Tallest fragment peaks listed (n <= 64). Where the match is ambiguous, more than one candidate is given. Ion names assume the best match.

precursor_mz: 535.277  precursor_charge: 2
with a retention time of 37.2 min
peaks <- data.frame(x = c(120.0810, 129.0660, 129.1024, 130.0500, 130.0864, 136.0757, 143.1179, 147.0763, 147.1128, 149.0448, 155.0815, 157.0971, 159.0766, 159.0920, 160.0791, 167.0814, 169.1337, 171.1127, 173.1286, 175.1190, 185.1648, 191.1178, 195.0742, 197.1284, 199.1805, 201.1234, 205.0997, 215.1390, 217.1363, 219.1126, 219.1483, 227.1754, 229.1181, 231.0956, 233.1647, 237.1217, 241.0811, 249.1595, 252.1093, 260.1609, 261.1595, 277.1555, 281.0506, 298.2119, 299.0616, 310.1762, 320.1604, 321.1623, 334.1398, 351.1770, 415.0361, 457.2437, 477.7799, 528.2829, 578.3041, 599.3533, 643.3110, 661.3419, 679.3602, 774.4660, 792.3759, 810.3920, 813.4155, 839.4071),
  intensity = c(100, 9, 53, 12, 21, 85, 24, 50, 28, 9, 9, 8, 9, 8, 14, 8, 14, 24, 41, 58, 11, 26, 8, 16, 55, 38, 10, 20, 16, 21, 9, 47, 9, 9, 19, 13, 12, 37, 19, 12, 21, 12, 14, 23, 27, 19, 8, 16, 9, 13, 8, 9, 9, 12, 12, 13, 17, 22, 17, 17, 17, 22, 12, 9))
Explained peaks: 129.0660 y2-H2O, 147.0763 y2, 252.1093 b3, 260.1609 y3, 351.1770 b4, 578.3041 b6, 661.3419 b7-H2O, 792.3759 b8-H2O, 810.3920 b8
Ranking:
1. GGHVNLTMLGA	fairly confident, 90%
Modified residues: none
Intensity explained: 13%
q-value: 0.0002
Protein: Succinyl-CoA:3-ketoacid coenzyme A transferase 1, mitochondrial (Oxct1, Q9D0K2)
Order not fixed by the main ion series: G1-H3, N5-L6, T7-M8, G10-A11

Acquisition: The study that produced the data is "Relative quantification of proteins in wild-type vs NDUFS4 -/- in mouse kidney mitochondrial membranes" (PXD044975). Organism: Mus musculus. Sample details: material: kidney mitochondrial membranes; genotype: wild type; health: healthy; time: age 4-5 weeks. Peptides were produced with trypsin as the protease. Instrument: Q Exactive HF (fragmentation by HCD).